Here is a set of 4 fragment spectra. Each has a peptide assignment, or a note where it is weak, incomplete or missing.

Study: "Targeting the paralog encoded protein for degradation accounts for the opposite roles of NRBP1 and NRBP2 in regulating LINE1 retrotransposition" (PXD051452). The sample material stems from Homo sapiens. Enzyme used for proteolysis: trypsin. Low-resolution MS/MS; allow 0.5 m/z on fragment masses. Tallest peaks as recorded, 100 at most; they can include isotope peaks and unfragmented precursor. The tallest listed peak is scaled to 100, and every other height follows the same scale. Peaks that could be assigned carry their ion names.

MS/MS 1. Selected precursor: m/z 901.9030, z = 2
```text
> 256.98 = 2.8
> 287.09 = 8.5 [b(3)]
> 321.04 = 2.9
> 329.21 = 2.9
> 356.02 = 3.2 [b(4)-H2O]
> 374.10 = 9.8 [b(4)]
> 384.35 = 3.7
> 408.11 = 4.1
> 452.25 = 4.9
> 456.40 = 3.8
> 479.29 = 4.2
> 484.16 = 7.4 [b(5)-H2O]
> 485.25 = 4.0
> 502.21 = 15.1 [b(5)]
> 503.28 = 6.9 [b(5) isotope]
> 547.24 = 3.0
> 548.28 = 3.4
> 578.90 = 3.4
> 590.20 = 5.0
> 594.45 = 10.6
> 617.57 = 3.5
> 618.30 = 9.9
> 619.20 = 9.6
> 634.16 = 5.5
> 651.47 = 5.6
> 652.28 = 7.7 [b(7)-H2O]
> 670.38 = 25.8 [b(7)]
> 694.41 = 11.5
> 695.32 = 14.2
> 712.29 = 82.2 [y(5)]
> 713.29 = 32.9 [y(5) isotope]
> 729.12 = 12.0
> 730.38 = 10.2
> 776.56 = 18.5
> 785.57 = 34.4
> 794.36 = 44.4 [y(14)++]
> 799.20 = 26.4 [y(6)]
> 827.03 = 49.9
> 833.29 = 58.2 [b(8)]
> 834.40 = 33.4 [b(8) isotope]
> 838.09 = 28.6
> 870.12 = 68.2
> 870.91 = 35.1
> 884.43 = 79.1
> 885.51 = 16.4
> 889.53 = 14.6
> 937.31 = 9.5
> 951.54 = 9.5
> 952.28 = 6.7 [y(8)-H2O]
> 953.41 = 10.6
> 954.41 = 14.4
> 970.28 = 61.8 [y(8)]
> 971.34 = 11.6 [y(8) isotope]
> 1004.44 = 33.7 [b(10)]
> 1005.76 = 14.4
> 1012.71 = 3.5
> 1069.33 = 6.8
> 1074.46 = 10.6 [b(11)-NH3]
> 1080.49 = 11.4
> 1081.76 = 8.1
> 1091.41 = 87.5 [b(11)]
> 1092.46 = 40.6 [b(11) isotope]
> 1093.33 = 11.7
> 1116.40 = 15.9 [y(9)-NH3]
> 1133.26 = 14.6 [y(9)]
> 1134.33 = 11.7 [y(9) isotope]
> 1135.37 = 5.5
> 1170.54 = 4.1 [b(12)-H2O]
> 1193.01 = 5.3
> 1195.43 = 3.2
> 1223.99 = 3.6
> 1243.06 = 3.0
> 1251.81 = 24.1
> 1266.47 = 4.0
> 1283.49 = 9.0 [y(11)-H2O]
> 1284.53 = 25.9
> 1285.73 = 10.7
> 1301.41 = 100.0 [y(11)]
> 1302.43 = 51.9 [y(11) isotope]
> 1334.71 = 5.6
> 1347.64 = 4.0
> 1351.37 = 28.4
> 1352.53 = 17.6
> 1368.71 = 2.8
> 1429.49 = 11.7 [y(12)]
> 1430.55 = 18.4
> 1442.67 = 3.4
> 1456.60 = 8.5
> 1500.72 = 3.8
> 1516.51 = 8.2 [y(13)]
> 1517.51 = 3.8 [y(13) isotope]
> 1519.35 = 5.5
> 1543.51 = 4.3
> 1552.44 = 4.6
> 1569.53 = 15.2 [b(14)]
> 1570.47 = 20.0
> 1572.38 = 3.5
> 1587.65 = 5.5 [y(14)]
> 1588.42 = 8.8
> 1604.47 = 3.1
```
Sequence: SQASKPAYGNSPYW[Dioxidation]TN [90%]

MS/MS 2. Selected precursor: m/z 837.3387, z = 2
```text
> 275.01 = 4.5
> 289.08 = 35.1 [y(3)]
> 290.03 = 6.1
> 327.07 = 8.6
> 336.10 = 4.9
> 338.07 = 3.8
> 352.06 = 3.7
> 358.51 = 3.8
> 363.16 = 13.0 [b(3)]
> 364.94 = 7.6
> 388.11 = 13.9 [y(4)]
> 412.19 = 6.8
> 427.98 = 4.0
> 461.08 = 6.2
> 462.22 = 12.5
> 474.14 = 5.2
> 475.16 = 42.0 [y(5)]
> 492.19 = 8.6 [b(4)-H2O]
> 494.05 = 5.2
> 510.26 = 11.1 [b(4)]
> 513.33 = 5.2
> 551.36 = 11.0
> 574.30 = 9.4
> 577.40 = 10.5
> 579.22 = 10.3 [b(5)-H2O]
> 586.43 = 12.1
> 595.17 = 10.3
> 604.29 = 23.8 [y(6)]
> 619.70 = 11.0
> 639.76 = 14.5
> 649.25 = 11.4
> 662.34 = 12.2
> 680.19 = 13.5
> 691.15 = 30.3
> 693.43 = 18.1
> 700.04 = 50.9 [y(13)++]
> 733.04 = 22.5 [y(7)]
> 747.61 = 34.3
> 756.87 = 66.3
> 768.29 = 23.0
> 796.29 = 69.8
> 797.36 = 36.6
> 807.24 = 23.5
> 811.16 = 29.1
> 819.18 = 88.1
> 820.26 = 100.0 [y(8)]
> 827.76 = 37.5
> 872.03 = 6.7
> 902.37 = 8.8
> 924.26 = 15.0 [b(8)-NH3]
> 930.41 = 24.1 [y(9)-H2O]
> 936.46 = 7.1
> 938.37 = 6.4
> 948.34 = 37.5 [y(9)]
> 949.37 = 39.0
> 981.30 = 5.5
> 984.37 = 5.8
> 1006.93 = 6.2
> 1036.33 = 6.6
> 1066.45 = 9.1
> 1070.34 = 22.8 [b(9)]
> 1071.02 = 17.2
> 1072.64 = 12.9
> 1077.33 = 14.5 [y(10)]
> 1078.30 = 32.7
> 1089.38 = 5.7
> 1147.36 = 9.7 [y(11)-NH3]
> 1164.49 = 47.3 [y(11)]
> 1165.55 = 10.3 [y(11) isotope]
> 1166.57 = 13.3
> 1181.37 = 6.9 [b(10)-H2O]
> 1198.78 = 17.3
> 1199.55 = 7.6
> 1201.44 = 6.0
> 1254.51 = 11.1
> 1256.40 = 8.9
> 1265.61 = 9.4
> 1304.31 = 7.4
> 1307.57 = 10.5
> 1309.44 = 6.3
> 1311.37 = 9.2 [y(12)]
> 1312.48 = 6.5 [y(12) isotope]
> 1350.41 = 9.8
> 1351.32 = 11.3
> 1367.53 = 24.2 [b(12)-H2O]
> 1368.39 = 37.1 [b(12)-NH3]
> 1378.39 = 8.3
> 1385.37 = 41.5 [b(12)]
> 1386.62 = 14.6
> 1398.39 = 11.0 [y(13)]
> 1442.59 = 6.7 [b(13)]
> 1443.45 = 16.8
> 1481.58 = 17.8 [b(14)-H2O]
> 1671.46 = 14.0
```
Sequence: GW[Dioxidation]SM[Oxidation]SEQSEESVGGR [90%]

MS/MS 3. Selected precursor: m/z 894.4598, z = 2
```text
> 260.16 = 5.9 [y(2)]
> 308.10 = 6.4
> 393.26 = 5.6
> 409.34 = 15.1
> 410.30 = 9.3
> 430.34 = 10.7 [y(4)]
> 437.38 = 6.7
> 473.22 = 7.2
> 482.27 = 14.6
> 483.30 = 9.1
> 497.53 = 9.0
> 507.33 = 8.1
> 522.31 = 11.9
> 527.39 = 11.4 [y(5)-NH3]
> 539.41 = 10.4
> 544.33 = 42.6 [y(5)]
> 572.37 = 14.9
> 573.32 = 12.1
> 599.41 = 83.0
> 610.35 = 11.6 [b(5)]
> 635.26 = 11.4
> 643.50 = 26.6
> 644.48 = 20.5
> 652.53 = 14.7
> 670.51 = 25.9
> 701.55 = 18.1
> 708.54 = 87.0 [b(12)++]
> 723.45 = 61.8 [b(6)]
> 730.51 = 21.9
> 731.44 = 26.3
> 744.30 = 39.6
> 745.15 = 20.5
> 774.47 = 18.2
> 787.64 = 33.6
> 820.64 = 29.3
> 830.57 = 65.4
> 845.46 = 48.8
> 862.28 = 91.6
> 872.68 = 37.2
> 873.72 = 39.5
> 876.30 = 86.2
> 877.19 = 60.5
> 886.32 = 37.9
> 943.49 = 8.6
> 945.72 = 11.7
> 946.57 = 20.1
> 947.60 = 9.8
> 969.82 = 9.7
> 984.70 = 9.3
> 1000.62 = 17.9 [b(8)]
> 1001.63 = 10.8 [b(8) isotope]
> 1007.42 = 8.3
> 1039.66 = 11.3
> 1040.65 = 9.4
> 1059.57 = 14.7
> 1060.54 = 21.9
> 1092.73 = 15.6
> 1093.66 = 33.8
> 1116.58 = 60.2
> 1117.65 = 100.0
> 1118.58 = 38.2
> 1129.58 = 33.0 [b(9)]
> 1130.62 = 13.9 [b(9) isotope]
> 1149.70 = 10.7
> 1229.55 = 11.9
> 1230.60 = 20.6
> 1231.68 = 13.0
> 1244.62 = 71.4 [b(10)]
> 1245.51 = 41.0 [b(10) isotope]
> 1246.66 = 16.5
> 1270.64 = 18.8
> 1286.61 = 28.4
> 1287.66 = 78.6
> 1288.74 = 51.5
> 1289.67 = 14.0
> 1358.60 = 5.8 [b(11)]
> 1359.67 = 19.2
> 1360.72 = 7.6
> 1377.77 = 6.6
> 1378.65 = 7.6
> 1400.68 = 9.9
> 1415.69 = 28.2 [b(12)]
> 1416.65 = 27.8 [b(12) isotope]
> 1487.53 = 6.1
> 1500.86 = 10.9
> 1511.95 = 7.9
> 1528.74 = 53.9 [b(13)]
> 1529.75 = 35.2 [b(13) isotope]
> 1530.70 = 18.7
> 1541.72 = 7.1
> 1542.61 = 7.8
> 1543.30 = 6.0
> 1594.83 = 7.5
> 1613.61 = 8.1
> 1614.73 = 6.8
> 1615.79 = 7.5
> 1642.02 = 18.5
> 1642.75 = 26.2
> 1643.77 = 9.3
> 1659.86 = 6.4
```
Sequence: [Delta:H(2)C(2)]-RGPC[Carbamidomethyl]IIYNEDNGIIK [30%]

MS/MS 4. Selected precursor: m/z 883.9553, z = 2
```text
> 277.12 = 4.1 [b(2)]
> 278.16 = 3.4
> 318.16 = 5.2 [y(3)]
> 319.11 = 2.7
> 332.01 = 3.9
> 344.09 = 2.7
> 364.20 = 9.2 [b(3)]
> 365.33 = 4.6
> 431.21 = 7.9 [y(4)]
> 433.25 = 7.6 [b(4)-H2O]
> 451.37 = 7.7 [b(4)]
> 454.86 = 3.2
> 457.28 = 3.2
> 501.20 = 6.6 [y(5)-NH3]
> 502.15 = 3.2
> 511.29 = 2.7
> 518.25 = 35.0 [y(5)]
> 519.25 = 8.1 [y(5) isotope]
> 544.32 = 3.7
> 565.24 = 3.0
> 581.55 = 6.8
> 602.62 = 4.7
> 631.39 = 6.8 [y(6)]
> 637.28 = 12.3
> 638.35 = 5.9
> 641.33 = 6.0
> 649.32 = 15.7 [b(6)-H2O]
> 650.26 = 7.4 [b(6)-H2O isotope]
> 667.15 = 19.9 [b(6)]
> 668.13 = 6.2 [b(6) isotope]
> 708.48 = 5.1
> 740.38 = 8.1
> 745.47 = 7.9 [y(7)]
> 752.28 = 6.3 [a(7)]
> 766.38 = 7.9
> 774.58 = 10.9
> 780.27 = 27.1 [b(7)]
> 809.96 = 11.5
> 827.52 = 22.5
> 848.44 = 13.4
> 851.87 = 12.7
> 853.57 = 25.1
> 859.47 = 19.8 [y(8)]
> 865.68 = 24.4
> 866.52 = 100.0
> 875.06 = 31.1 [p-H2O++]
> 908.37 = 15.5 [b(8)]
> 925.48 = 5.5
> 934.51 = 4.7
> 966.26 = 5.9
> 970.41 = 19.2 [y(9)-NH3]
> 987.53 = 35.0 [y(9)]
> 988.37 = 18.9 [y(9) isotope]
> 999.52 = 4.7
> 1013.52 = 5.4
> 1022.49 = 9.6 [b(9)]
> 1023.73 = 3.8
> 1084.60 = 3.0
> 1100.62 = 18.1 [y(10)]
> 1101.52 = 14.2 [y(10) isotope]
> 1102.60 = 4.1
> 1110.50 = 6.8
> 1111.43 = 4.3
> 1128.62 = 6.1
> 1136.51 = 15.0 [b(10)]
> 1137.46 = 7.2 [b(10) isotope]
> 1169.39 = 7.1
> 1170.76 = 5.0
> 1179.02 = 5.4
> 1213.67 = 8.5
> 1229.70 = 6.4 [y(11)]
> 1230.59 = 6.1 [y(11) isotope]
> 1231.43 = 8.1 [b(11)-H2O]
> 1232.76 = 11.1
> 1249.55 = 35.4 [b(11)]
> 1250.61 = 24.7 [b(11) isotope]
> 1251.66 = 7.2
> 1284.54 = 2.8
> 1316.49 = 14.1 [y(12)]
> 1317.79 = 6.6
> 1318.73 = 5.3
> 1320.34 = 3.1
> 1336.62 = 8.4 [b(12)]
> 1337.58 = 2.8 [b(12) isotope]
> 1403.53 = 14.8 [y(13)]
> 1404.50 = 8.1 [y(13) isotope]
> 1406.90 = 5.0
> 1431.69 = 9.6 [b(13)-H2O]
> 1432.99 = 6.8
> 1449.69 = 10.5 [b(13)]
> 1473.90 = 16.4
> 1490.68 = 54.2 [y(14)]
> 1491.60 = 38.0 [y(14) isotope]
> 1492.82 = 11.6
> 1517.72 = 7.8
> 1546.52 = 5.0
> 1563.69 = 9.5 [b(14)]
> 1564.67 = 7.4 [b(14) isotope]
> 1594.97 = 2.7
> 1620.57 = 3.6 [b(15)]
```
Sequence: [Delta:H(2)C(2)]-IHSSSEIQNNISLNGK [65%]